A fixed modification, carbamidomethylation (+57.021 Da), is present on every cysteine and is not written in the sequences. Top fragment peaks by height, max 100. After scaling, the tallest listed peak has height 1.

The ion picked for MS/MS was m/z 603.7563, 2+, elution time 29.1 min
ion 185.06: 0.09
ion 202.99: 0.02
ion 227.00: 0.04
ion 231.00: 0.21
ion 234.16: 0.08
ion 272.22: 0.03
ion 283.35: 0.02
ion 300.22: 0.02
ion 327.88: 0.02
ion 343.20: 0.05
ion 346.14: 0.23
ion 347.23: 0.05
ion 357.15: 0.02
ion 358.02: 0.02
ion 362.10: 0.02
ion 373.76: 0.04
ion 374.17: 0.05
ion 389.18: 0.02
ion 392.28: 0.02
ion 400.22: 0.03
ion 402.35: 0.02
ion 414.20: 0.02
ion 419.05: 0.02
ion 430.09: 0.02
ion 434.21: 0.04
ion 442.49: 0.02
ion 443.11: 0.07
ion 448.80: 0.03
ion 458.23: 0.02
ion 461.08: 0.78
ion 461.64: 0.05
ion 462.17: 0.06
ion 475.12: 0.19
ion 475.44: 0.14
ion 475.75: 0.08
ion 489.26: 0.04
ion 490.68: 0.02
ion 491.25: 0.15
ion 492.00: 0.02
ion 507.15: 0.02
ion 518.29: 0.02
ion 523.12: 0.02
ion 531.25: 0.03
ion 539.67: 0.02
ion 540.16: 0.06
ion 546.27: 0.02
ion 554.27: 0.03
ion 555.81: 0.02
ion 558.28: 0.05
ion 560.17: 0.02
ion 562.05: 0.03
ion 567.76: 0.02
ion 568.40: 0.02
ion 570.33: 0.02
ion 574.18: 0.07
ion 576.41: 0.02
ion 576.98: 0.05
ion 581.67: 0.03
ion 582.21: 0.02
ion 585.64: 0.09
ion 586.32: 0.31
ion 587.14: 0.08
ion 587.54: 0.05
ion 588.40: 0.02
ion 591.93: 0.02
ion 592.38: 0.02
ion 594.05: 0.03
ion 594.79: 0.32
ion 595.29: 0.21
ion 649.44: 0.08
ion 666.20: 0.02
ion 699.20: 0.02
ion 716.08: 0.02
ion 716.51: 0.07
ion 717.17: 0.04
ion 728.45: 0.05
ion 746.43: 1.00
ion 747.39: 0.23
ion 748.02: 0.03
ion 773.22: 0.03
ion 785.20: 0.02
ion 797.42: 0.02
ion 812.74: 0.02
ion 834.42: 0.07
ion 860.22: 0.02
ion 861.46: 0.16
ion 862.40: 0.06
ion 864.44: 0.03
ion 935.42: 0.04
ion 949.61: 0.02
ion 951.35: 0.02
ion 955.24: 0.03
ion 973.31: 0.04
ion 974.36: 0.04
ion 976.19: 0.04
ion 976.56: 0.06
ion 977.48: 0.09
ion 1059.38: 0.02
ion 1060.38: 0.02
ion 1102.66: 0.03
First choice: DDDDPGTGSLSK, high
Modifications: none; Monoisotopic mass: 1205.5048 Da; Backbone bonds with an ion: 10 of 11; Species: Prymnesium parvum; Order not fixed by the main ion series: none
Interpreted peaks: 234.16 y2 | 434.21 y4 | 491.25 y5 | 592.38 y6 | 649.44 y7 | 746.43 y8 | 861.46 y9 | 976.56 y10 | 231.00 b2 | 346.14 b3 | 461.08 b4 | 558.28 b5 | 773.22 b8 | 860.22 b9 | 973.31 b10 | 1060.38 b11 | 728.45 y8-H2O | 443.11 b4-H2O | 540.16 b5-H2O | 594.79 precursor-H2O 2+ | 747.39 y8 isotope | 862.40 y9 isotope

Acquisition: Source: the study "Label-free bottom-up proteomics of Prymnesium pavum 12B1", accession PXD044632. The specimen is from Prymnesium parvum. Recorded for this sample: strain: 12B1; material: lyophilized cell pellet; extract: tryptic peptides (urea/SDS lysate). Peptides were produced with trypsin as the protease. Measured on Orbitrap Fusion (CID). Fragments were measured at unit resolution, so match them within 0.5 m/z.